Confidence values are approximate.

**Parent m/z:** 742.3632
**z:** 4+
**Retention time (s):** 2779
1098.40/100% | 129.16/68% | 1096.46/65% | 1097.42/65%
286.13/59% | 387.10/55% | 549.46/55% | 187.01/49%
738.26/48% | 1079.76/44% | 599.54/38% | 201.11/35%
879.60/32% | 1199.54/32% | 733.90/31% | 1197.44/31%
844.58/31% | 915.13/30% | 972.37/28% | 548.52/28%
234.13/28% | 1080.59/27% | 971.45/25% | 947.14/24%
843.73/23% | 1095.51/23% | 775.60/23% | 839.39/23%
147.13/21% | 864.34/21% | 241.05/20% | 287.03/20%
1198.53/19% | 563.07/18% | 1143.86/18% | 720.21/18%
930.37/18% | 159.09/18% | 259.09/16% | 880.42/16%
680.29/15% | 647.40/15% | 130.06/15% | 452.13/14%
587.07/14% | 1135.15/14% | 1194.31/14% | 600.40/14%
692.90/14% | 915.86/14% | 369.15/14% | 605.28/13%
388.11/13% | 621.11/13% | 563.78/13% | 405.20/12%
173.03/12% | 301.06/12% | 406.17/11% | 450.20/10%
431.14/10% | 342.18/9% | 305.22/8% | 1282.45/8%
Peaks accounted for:
- 129.16: y1-H2O
- 147.13: y1
- 234.13: y2
- 259.09: b2-NH3
- 305.22: y3
- 405.20: b3
- 452.13: y4
- 605.28: b10²⁺
- 720.21: y19³⁺
- 775.60: y13²⁺
- 839.39: b21³⁺
- 843.73: y14²⁺
- 879.60: y15²⁺
- 915.13: y16²⁺
- 947.14: y24³⁺
- 971.45: y17²⁺
- 1079.76: y19²⁺
- 1143.86: y20²⁺
- 1194.31: b20²⁺
Proposed sequence: KFEEFQTDLAAHEERVNEVNQFASK (99%)
PTMs: none
Calculated mass: 2965.4206 Da
Share of listed intensity explained: 28%
Cleavages seen: 14 of 24
Residues the ladder does not order: F2-E3, E4-F5, T7-D8, E13-N20

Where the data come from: In terms of species, the sample is from Xenopus laevis. The study asks why the histone variant H3.3, and in particular its serine 31, is required for Xenopus gastrulation. Biotinylated H3.3 N-terminal tail peptides (wild type, S31A, phospho-mimic S31D) were used as baits in pull-downs from interphase or mitotic Xenopus egg extracts to identify proteins attracted or repelled by the S31 change. Conditions of this sample: material: egg extract; extract: biotinylated H3.3 N-terminal tail peptide pull-down, streptavidin beads. Enzyme: trypsin. For these measurements the instrument was Orbitrap Fusion and fragmentation was done by HCD. Fragment masses are of low resolution, good to about 0.5 m/z.